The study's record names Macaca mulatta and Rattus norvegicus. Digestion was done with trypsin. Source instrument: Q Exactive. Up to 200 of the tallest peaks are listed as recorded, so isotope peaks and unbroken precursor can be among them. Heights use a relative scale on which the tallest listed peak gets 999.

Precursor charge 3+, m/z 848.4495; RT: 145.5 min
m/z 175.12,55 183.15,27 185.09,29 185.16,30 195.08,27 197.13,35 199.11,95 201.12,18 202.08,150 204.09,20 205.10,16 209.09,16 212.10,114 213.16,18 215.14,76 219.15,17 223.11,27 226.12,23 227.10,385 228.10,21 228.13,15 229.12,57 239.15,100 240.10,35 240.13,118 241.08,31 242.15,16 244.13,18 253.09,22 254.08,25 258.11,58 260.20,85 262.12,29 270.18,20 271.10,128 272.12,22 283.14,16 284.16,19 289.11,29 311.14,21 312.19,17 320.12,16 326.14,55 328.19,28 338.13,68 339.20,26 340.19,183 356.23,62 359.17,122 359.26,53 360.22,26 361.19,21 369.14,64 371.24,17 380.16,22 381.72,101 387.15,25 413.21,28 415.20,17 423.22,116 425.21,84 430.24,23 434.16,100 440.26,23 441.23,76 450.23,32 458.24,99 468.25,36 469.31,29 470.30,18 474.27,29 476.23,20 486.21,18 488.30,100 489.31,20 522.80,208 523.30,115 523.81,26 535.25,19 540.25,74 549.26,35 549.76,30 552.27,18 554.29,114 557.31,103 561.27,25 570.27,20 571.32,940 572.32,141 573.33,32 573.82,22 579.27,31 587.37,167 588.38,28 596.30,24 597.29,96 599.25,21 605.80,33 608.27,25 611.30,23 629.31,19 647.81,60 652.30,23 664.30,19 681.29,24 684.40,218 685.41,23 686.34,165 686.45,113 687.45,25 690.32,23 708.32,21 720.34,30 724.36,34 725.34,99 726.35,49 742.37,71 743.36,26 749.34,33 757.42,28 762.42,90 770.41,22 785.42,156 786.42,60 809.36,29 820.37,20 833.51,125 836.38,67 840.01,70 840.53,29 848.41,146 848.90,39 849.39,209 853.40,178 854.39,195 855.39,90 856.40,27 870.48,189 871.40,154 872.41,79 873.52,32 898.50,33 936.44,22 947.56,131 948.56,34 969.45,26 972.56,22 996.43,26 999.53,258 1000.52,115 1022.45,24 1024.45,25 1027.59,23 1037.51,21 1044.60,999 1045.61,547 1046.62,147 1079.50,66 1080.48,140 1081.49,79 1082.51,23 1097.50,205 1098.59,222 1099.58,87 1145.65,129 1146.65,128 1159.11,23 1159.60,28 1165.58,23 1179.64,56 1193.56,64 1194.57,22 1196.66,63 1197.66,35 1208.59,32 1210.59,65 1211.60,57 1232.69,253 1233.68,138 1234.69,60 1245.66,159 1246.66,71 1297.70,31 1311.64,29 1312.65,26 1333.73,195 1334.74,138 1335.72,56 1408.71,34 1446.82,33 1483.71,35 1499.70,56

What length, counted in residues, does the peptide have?
Number of residues: 22.

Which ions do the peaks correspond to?
y2 at 260.20 | y3 at 359.26 | y4 at 488.30 | y5 at 587.37 | y6 at 686.45 | y7 at 833.51 | y8 at 947.56 | y9 at 1044.60 | y9^2+ at 522.80 | y10 at 1145.65 | y11 at 1232.69 | y12 at 1333.73 | y13 at 1446.82 | b3 at 356.23 | b6 at 742.37 | b7 at 871.40 | b9 at 1097.50 | b9^2+ at 549.26 | b10 at 1210.59 | b10^2+ at 605.80 | b11 at 1311.64 | b13 at 1499.70 | y4-18 at 470.30 | y9-17 at 1027.59 | b2-18 at 239.15 | b2-17 at 240.13 | b3-17 at 339.20 | b4-17 at 468.25 | b5-18 at 596.30 | b5-17 at 597.29 | b6-18 at 724.36 | b6-17 at 725.34 | b7-18 at 853.40 | b7-17 at 854.39 | b9-18 at 1079.50 | b9-17 at 1080.48 | b9-18^2+ at 540.25 | b10-17 at 1193.56 | b11-17^2+ at 647.81 | int. VI-28 at 185.16 | int. LT-18 at 197.13 | int. TP at 199.11 | int. VE-28 at 201.12 | int. EP-18 at 209.09 | int. PN at 212.10 | int. VI at 213.16 | int. LT at 215.14 | int. EP at 227.10 | int. VE at 229.12 | int. EQ-18 at 240.10 | int. EQ at 258.11 | int. NF at 262.12 | int. VVE at 328.19 | int. PEL at 340.19 | int. PNF at 359.17 | int. NFV at 361.19 | int. EEQ-18 at 369.14 | int. EEQ at 387.15 | int. PELT at 441.23 | int. PNFV at 458.24 | int. PNFVV at 557.31 | int. PELTST at 629.31 | y4 isotope at 489.31 | y9^2+ isotope at 523.30 | y9^2+ 2nd isotope at 523.81 | b9^2+ isotope at 549.76 | y5 isotope at 588.38 | b6-17 isotope at 726.35 | b6 isotope at 743.36 | b7-17 isotope at 855.39 | y8 isotope at 948.56 | y9 isotope at 1045.61 | y9 2nd isotope at 1046.62 | y10 isotope at 1146.65 | b10-17 isotope at 1194.57 | b10 isotope at 1211.60 | y11 isotope at 1233.68 | y11 2nd isotope at 1234.69 | b11 isotope at 1312.65

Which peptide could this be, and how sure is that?
QKVEEQEPELTSTPNFVVEVIK (prob. 99%)

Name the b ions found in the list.
b3, b6, b7, b9, b10, b11 and b13.

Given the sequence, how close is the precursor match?
+3.9 ppm, based on a calculated m/z of 848.4462.